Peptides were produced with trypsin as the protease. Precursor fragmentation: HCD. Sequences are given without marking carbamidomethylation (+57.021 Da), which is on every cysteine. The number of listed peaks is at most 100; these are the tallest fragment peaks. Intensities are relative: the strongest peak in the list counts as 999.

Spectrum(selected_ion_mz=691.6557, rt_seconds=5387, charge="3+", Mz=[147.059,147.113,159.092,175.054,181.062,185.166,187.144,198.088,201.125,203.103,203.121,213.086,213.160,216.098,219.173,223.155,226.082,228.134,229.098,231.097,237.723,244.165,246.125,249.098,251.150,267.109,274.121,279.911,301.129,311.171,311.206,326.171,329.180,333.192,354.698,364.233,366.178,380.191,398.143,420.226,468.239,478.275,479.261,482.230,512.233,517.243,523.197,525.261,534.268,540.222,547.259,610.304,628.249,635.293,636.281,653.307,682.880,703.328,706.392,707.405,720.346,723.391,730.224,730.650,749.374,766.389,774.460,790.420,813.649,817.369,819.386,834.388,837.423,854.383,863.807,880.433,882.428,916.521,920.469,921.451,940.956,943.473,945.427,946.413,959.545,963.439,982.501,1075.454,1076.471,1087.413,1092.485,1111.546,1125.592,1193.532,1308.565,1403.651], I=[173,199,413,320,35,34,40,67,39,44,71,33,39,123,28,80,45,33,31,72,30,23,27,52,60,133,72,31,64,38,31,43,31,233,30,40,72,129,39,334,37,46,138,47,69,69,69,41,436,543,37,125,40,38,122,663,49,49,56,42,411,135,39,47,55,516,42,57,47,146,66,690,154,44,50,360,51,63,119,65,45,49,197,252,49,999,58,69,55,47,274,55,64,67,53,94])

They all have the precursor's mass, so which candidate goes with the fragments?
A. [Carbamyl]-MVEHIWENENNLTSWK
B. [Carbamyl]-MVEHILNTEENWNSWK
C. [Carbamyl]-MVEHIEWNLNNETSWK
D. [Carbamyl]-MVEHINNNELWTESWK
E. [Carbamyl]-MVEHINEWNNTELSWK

Choose B, [Carbamyl]-MVEHILNTEENWNSWK. Compare the matched b and y ions: 7 for A, 15 for B, 7 for C, 7 for D and 7 for E.

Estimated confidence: 99%
Identified fragments:
147.113  y1
333.192  y2
420.226  y3
534.268  y4
720.346  y5
834.388  y6
963.439  y7
1092.485  y8
1193.532  y9
175.054  b1
274.121  b2
540.222  b4
653.307  b5
766.389  b6
880.433  b7
517.243  y4-NH3
703.328  y5-NH3
817.369  y6-NH3
945.427  y7-H2O
946.413  y7-NH3
1075.454  y8-NH3
940.956  y15-H2O^2+
635.293  b5-H2O
547.259  b9-NH3^2+
147.059  a1
246.125  a2
198.088  internal-NT-H2O
203.103  internal-TE-CO
213.086  internal-TE-H2O
216.098  internal-NT
223.155  internal-HI-CO
228.134  internal-LN
231.097  internal-TE
249.098  internal-EH-H2O
251.150  internal-HI
267.109  internal-EH
301.129  internal-NW
311.171  internal-LNT-H2O
329.180  internal-LNT
364.233  internal-HIL
366.178  internal-VEH
380.191  internal-EHI
478.275  internal-HILN
479.261  internal-VEHI
159.092  imm(W)